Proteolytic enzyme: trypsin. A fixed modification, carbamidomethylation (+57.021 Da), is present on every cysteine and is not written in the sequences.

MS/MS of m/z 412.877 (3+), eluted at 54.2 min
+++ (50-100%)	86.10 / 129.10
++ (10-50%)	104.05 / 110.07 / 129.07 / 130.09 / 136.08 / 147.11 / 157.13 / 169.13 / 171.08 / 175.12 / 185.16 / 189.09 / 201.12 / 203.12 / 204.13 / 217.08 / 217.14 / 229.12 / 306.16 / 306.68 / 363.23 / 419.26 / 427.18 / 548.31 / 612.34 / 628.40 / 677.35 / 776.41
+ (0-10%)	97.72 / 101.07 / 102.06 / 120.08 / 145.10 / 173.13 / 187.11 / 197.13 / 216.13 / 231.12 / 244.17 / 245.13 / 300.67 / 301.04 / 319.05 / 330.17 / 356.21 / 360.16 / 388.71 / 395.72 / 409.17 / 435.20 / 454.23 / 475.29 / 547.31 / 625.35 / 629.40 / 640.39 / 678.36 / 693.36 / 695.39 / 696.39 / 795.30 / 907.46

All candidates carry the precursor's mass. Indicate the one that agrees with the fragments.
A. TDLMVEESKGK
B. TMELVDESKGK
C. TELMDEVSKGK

TDLMVEESKGK, labeled A. Ion types: b and y; matched: 11 for A, 4 for B and 3 for C.

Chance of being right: 99%
Peak labels:
* 147.11 = y(1)
* 204.13 = y(2)
* 419.26 = y(4)
* 548.31 = y(5)
* 677.35 = y(6)
* 776.41 = y(7)
* 388.71 = y(7)^2
* 907.46 = y(8)
* 454.23 = y(8)^2
* 217.08 = b(2)
* 330.17 = b(3)
* 129.10 = y(1)-H2O
* 130.09 = y(1)-NH3
* 187.11 = y(2)-NH3
* 189.09 = a(2)
* 360.16 = int. DLM
* 86.10 = immonium L/I
* 102.06 = immonium E
* 104.05 = immonium M